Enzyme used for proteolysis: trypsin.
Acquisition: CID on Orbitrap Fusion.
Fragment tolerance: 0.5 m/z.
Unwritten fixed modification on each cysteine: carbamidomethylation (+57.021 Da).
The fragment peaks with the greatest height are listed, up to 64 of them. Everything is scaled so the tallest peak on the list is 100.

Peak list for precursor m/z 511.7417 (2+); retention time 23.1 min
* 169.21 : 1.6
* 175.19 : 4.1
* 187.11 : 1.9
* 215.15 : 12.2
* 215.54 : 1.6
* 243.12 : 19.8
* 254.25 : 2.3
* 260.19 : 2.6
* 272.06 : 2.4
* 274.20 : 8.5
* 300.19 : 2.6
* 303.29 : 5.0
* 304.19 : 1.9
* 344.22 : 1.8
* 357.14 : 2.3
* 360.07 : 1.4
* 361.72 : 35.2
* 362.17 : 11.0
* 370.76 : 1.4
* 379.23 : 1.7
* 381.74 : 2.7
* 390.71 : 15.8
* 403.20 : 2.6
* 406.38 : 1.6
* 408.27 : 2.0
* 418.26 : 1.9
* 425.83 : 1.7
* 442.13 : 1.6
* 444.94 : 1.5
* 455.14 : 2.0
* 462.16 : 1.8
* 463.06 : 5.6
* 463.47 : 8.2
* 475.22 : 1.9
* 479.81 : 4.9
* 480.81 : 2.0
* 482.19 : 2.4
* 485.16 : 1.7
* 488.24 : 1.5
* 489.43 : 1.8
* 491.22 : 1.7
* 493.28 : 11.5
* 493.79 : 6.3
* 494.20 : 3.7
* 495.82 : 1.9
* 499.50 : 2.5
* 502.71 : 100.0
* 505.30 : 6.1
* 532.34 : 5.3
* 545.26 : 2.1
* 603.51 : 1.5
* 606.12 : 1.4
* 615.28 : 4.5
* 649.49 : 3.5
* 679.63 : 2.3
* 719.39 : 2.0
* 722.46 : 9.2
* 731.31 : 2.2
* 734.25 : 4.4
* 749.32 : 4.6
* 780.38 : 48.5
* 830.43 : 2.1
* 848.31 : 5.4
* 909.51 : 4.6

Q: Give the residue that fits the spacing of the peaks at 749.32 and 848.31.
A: Observed difference: 98.99. Matching residue: valine (V). Residue mass: 99.07.

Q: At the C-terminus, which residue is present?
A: Arginine (R)

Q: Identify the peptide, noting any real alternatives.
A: LETM(ox)EEVR
Certainty: high

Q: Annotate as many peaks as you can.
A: 175.19 y1, 274.20 y2, 403.20 y3, 532.34 y4, 780.38 y6, 390.71 y6++, 909.51 y7, 243.12 b2, 749.32 b6, 848.31 b7, 731.31 b6-H2O, 830.43 b7-H2O, 215.15 a2, 502.71 p-H2O++

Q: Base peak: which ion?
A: The m/z 502.71 peak is p-H2O++, meaning the whole peptide after loss of water.